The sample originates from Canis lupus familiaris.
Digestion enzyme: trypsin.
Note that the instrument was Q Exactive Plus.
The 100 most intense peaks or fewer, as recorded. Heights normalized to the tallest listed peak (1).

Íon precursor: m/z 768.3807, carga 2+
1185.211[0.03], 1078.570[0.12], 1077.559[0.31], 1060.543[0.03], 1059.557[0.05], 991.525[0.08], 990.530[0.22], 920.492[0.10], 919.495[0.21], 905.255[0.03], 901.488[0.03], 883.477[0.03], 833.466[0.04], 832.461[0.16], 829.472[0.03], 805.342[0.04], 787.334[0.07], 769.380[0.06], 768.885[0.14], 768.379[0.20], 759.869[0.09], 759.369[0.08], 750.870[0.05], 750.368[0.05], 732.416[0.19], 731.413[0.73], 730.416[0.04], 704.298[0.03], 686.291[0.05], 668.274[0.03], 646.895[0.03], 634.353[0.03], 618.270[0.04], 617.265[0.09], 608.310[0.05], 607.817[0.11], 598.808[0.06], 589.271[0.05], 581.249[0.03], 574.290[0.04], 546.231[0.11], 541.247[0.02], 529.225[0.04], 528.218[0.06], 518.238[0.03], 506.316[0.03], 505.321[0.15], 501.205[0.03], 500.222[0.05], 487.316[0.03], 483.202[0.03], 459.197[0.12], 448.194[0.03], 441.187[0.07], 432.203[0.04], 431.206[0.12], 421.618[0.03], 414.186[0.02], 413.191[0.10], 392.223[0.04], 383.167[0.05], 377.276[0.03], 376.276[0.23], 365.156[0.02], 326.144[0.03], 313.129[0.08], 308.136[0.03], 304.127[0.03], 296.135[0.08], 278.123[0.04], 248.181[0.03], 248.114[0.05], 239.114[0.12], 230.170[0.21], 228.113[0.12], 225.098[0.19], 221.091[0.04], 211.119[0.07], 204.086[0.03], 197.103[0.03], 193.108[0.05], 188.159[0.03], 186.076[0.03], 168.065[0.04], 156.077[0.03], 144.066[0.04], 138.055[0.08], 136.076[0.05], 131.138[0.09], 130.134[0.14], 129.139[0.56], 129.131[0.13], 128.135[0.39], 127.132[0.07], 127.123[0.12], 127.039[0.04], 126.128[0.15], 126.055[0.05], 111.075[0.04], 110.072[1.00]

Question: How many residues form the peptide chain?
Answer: The peptide has 12 residues.

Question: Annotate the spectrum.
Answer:
* 110.07 = immonium H
* 731.41 = y_4
* 129.14 = reporter ion
* 128.14 = reporter ion
* 1077.56 = y_8
* 376.28 = y_1
* 990.53 = y_7
* 230.17 = cleaved tag
* 919.50 = y_6
* 768.38 = precursor²⁺
* 732.42 = y_4 isotope
* 225.10 = int(HS)
* 832.46 = y_5
* 505.32 = y_2
* 126.13 = reporter ion
* 768.89 = precursor²⁺ isotope
* 130.13 = reporter ion
* 129.13 = reporter ion
* 431.21 = a_4
* 1078.57 = y_8 isotope
* 459.20 = b_4
* 127.12 = reporter ion
* 239.11 = int(TH)
* 546.23 = b_5
* 607.82 = y_9²⁺
* 920.49 = y_6 isotope
* 617.27 = b_6
* 131.14 = reporter ion
* 759.87 = precursor-NH3²⁺
* 759.37 = precursor-H2O²⁺
* 296.14 = int(GTH)
* 991.53 = y_7 isotope
* 211.12 = int(TH-CO)
* 127.13 = reporter ion
* 787.33 = b_8-H2O
* 441.19 = b_4-H2O
* 769.38 = precursor²⁺ 2nd isotope
* 598.81 = y_9-H2O²⁺
* 528.22 = b_5-H2O
* 1059.56 = y_8-H2O
* 136.08 = immonium Y
* 589.27 = a_6
* 686.29 = b_7-H2O
* 383.17 = int(GTHS)
* 833.47 = y_5 isotope
* 221.09 = b_2
* 278.12 = int(GTH-H2O)
* 618.27 = b_6 isotope
* 805.34 = b_8
* 111.08 = immonium H isotope
* 529.23 = b_5-H2O isotope
* 197.10 = int(HS-CO)
* 704.30 = b_7
* 634.35 = y_3
* 308.14 = int(THS-H2O)
* 326.14 = int(THS)
* 901.49 = y_6-H2O
* 1060.54 = y_8-NH3
* 304.13 = b_3-H2O
* 518.24 = a_5
* 377.28 = y_1 isotope

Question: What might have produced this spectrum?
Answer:
  YGTHSASTPEEK(tmt) 99%